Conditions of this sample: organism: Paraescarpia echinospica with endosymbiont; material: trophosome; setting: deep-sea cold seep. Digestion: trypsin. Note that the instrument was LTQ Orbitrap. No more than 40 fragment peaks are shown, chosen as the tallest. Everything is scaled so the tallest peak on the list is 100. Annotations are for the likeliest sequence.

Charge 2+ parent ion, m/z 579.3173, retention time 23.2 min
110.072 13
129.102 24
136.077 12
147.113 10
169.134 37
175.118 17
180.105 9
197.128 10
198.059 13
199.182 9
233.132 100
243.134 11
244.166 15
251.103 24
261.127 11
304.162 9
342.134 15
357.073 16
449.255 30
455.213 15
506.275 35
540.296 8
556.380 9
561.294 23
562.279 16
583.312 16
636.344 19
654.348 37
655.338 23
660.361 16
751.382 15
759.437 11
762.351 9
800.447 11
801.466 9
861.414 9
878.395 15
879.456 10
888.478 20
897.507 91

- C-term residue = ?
  K (lysine).

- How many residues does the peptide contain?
  10 residues.

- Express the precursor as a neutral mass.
  (m/z − 1.00728) × 2 = 1156.620 Da.

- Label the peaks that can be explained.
  147.11 is y1 +K, 244.17 is y2 +P, 556.38 is y5 +LKA, 800.45 is y7 +ED, 897.51 is y8 +P, 449.26 is y8^2+, 261.13 is b2 +M(ox)L, 129.10 is y1-H2O, 197.13 is b2-CH4SO, 233.13 is a2, 455.21 is internal-LPED, 583.31 is internal-PEDLK, 654.35 is internal-PEDLKA

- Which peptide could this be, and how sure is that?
  M(ox)LPEDLKAPK, probability 0.98

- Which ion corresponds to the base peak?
  That's a2 at m/z 233.132, in other words the first 2 residues (ML), charge 1+, minus CO.